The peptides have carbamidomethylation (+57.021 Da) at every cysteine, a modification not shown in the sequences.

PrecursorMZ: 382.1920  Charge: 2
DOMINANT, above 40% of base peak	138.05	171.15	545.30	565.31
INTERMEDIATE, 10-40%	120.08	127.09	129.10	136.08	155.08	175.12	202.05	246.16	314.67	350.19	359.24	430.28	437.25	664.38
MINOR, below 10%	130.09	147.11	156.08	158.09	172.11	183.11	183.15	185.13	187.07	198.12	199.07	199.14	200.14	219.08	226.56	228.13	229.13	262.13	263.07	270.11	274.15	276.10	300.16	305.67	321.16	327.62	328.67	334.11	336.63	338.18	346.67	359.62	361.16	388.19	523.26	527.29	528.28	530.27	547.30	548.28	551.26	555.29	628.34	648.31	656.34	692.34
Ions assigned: b2-CH4SO (155.08), y1-NH3 (158.09), y1 (175.12), b2 (219.08), y2-NH3 (229.13), y2 (246.16), b3-CH4SO (270.11), y6-CH4SO++ (314.67), b3 (334.11), y6++ (346.67), precursor-CH4SO++ (350.19), y3 (359.24), y4 (430.28), y5-H2O (527.29), y5-NH3 (528.28), y5 (545.30), y6-CH4SO (628.34), y6 (692.34)
Sequences that fit:
* AM(+15.99)DAIAR (confidence 0.99)
PTMs: oxidation on M2
Monoisotopic mass: 762.3694 Da
Share of listed intensity explained: 41%
Bonds covered: 6 of 6
From protein: ATP synthase subunit c (atpE, A0ABX5QTZ1)
Position in protein: 42-48

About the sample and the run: Sample origin: Fervidobacterium changbaicum. The proteins were cleaved with trypsin. Recorded on Orbitrap Exploris 480.